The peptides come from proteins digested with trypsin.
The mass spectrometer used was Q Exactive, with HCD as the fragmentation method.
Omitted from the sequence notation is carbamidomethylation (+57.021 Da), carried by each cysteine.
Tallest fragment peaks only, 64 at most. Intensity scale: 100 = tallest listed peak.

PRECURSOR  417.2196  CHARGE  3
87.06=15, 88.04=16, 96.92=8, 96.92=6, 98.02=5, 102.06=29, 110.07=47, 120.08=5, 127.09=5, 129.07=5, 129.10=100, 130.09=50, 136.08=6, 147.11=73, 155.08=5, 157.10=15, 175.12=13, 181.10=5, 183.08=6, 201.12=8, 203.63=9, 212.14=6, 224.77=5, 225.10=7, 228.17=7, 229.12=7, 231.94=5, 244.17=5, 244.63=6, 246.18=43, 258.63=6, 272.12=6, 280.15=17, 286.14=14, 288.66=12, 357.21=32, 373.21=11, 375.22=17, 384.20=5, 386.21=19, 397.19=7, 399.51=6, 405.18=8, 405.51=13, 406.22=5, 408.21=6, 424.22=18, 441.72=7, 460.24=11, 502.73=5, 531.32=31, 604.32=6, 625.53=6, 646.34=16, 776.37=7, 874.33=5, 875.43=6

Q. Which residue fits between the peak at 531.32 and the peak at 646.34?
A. Taking the difference yields 115.02, in agreement with aspartate (D), residue mass 115.03.

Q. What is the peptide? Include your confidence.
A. KKM(ox)EADGVEVK [firm]

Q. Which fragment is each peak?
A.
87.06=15 [unassigned], 88.04=16 [immonium D], 96.92=8 [unassigned], 96.92=6 [unassigned], 98.02=5 [unassigned], 102.06=29 [immonium E], 110.07=47 [unassigned], 120.08=5 [unassigned], 127.09=5 [unassigned], 129.07=5 [unassigned], 129.10=100 [b2^2], 130.09=50 [y1-NH3], 136.08=6 [unassigned], 147.11=73 [y1], 155.08=5 [unassigned], 157.10=15 [int(GV)], 175.12=13 [unassigned], 181.10=5 [unassigned], 183.08=6 [unassigned], 201.12=8 [int(VE-CO)], 203.63=9 [unassigned], 212.14=6 [unassigned], 224.77=5 [unassigned], 225.10=7 [unassigned], 228.17=7 [y2-H2O], 229.12=7 [int(VE)], 231.94=5 [unassigned], 244.17=5 [unassigned], 244.63=6 [unassigned], 246.18=43 [y2], 258.63=6 [b4-NH3^2], 272.12=6 [int(DGV)], 280.15=17 [unassigned], 286.14=14 [int(GVE)], 288.66=12 [unassigned], 357.21=32 [y3-H2O], 373.21=11 [unassigned], 375.22=17 [y3], 384.20=5 [unassigned], 386.21=19 [unassigned], 397.19=7 [unassigned], 399.51=6 [unassigned], 405.18=8 [int(KM(ox)E)], 405.51=13 [unassigned], 406.22=5 [unassigned], 408.21=6 [unassigned], 424.22=18 [unassigned], 441.72=7 [unassigned], 460.24=11 [unassigned], 502.73=5 [b9^2], 531.32=31 [y5], 604.32=6 [b5], 625.53=6 [unassigned], 646.34=16 [y6], 776.37=7 [b7], 874.33=5 [unassigned], 875.43=6 [b8]

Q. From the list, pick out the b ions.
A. b2, b5, b7, b8 and b9.

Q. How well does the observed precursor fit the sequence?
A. The calculated value is m/z 417.2201, and the resulting error is -1.1 ppm.

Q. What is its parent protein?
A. Protein Red (IK, Q13123), residues 543 to 553.

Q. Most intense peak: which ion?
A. m/z 129.10 represents b2^2, namely the first 2 residues (KK), charge 2+.